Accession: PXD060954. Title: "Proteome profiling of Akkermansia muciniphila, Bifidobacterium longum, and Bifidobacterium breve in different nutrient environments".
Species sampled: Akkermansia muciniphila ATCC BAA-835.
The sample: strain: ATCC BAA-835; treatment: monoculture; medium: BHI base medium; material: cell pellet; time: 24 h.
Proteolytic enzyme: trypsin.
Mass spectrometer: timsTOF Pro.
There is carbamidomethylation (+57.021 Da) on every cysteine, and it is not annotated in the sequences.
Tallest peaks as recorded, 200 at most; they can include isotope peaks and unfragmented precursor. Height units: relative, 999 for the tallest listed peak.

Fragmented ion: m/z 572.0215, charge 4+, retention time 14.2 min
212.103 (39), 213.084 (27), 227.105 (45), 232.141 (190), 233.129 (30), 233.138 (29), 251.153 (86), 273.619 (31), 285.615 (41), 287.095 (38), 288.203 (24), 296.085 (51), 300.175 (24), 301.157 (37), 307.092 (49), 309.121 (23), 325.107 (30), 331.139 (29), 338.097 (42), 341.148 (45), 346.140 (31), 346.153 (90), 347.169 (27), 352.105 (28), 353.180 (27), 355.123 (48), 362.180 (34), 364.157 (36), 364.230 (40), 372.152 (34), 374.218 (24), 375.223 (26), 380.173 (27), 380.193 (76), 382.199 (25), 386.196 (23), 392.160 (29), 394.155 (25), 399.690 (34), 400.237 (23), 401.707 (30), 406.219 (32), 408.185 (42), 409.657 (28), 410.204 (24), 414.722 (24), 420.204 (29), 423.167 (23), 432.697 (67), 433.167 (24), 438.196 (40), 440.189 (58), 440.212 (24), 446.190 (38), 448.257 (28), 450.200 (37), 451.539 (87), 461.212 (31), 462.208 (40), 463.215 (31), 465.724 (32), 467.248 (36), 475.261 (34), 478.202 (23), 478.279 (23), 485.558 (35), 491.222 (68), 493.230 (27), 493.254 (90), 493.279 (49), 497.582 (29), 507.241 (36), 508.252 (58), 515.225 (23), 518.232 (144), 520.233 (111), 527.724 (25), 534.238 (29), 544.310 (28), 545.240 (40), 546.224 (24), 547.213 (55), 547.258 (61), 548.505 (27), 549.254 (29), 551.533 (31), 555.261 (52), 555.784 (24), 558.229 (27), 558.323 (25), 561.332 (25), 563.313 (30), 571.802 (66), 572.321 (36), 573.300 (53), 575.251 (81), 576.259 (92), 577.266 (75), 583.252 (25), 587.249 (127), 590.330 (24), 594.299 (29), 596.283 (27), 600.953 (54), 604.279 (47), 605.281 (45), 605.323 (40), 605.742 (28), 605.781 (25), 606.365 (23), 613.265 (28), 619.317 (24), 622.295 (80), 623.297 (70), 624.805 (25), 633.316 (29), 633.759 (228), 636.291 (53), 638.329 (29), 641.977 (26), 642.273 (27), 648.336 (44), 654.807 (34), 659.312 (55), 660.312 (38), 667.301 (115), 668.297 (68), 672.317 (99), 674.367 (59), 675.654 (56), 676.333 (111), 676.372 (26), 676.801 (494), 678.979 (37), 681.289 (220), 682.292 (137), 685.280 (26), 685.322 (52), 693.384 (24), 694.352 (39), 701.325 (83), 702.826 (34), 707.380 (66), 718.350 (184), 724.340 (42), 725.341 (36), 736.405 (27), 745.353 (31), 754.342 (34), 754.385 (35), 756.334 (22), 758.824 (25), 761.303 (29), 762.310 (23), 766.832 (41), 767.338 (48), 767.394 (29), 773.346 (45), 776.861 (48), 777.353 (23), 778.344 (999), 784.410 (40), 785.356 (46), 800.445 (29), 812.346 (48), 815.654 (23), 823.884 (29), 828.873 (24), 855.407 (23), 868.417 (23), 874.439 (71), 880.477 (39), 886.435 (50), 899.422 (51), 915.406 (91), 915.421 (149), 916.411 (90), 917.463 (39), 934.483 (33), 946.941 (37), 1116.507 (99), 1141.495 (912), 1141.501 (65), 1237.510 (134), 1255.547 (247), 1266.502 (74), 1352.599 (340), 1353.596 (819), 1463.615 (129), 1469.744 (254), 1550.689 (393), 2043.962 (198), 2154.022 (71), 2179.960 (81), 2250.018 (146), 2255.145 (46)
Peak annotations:
232.14: y2
777.35: y8
1255.55: y12
1352.60: y13
676.80: y13^2
451.54: y13^3
1550.69: y15
555.26: y16^3
600.95: y17^3
724.34: y20^3
372.15: b3
622.30: b5
467.25: b8^2
685.32: b19^3
767.34: y15-NH3^2
823.88: y16-NH3^2
2154.02: y20-NH3
355.12: b3-NH3
604.28: b5-H2O
718.35: b6-NH3
594.30: a5
362.18: internal EIH-H2O
380.19: internal EIH
461.21: internal PEHP
493.28: internal EIHL
508.25: internal QEIH
Proposed peptides:
1. NQEIHLPTPDPEHPYGGGNGR, probability 90%
Modified residues: none
Molecular formula: C98H145N31O33
Calculated mass: 2284.0621 Da
Precursor error: -2.3 ppm
Bond coverage: 9 of 20
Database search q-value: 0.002
Protein match: Uncharacterized protein (CXU22_11055, A0A2N8HBB4)
Species: Akkermansia muciniphila
Measured neutral mass: 2284.057 Da
Order taken from the database: Q2-E3, P7-T8, D10-H13, P14-N19, G20-R21